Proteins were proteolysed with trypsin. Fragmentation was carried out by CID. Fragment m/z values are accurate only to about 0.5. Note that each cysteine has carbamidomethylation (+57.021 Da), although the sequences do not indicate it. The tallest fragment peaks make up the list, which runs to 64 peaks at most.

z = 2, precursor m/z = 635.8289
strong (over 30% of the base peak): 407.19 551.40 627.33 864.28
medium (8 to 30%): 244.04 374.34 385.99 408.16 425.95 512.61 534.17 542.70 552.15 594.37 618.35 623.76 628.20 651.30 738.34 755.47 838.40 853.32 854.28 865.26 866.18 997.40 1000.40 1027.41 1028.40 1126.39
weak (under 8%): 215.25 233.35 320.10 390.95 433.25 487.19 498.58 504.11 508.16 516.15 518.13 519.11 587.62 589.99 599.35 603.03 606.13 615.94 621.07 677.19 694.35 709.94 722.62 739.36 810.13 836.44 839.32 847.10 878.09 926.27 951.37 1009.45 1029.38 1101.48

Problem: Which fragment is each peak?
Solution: 244.04: y2; 407.19: y3; 838.40: y7; 951.37: y8; 320.10: b3; 433.25: b4; 534.17: b5; 694.35: b6; 864.28: b8; 1027.41: b9; 516.15: b5-18; 1009.45: b9-18; 408.16: y3 iso1; 839.32: y7 iso1; 865.26: b8 iso1

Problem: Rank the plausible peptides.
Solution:
1. GYVLTCVAYPK	highly likely

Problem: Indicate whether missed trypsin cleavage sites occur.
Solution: None were missed.

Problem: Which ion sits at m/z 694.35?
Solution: The peak at m/z 694.35 belongs to b6, i.e. the first 6 residues (GYVLTC), charge 1+.

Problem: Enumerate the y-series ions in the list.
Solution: y2, y3, y7 and y8.